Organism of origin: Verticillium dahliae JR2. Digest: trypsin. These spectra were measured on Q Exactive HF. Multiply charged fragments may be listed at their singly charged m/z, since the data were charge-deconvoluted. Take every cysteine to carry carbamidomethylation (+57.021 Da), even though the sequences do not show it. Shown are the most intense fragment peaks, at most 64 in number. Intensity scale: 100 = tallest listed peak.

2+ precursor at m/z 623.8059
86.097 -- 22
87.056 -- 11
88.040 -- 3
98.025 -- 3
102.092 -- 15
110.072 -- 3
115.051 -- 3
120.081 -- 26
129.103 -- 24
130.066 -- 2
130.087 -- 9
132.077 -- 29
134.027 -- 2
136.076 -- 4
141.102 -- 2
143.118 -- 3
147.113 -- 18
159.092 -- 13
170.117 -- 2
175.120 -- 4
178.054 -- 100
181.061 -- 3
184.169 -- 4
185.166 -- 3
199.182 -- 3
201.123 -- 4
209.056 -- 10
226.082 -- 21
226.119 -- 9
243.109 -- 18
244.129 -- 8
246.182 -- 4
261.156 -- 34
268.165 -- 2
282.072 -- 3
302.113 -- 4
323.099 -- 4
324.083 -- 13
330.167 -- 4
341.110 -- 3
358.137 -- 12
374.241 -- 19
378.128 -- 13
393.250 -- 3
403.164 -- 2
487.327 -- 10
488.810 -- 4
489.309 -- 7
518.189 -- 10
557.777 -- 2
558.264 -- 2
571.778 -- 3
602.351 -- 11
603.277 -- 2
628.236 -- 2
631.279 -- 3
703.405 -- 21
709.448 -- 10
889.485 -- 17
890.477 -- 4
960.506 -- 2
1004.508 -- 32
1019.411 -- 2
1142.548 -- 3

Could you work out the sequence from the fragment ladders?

In neutral form, the 2+ precursor at m/z 623.8059 has a mass of 1245.597 Da.

Take water plus a proton (19.018) as the start and read the y series from the C-terminus:
y1 147.113: +128.095 = K
y2 261.156: +114.043 = N
y3 374.241: +113.085 = L/I
y4 487.327: +113.086 = L/I
y5 602.351: +115.024 = D
y6 703.405: +101.054 = T
y7 889.485: +186.080 = W
y8 1004.508: +115.023 = D
Subtract the last y ion from the whole peptide (MH+): 242.10 = a gap that fits N + Q (order open)

Series: b; read from: N-terminus; start: a proton (1.007):
b2 243.109: +242.102 = a gap that fits N + Q (order open)
b3 358.137: +115.028 = D

These singly charged ions give only part of the sequence: <gap 242.102>DWTDLLNK. L stands for leucine or isoleucine, which have the same mass.

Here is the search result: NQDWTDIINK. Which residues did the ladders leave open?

242.102 Da is NQ, whose residues add up to 242.102.
Calculated mass 1245.599 Da; observed 1245.597 Da.

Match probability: 99%
Annotated peaks:
86.097 → imm. L/I
87.056 → a1+
88.040 → imm. D
129.103 → y1-H2O+
130.087 → y1-NH3+
147.113 → y1+
159.092 → imm. W
226.082 → b2-NH3+
243.109 → b2+
244.129 → y2-NH3+
261.156 → y2+
302.113 → internal DW
330.167 → internal TDI
341.110 → b3-NH3+
358.137 → b3+
374.241 → y3+
403.164 → internal DWT
487.327 → y4+
518.189 → internal DWTD
557.777 → y9-H2O++
558.264 → y9-NH3++
602.351 → y5+
628.236 → b5-NH3+
703.405 → y6+
889.485 → y7+
1004.508 → y8+